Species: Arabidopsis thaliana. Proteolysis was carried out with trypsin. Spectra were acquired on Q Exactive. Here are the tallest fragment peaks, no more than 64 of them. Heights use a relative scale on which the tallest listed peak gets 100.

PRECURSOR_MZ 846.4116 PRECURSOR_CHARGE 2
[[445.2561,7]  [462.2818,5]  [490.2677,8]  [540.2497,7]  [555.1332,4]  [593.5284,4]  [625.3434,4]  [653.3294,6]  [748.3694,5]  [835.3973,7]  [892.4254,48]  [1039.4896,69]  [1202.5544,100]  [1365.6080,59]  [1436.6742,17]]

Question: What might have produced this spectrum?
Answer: ALAAYYFGSEEAMIR
Probability: 99%
Could also be: none found

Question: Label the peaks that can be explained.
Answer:
490.2677: b5+
653.3294: b6+
748.3694: y6+
835.3973: y7+
892.4254: y8+
1039.4896: y9+
1202.5544: b11+
1365.6080: y11+
1436.6742: y12+

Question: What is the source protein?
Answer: Chaperone protein ClpC1, chloroplastic (CLPC1, Q9FI56), residues 657 to 671; number of other genes with the same peptide: 4.